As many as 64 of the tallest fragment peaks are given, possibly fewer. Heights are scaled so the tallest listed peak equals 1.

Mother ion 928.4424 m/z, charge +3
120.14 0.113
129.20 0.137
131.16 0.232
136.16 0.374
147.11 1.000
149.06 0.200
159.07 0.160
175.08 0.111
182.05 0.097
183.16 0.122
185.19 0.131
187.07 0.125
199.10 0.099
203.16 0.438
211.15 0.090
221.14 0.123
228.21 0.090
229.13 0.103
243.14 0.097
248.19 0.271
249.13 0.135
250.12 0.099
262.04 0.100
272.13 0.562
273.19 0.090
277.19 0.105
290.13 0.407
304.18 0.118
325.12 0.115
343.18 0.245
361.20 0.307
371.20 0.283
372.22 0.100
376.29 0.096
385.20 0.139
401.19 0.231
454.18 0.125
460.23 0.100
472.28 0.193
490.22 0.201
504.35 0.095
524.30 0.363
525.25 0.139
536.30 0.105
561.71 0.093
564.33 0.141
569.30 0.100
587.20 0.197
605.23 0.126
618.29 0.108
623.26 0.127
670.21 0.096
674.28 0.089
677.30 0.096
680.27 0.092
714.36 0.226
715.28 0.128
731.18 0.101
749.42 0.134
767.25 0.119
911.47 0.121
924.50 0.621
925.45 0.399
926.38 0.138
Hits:
1. SDSVTDSGPTFNYLLDM(+15.99)PLW(+3.99)YLTK 90%
Formula: C126H187N27O42S; Calculated monoisotopic mass: 2782.3048 Da; Precursor mass error: +0.2 ppm
Labelled peaks: 147.11: y1+, 248.19: y2+, 361.20: y3+, 524.30: y4+, 714.36: y5+, 924.50: y7+, 536.30: y8++, 203.16: b2+, 290.13: b3+, 490.22: b5+, 605.23: b6+, 343.18: y3-H2O+, 272.13: b3-H2O+, 587.20: b6-H2O+, 674.28: b7-H2O+, 175.08: a2+, 120.14: immonium F, 136.16: immonium Y, 525.25: y4+ isotope, 715.28: y5+ isotope, 925.45: y7+ isotope

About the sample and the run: Proteins were proteolysed with trypsin. MS2 fragmentation method: HCD. Fragment masses are of low resolution, good to about 0.5 m/z.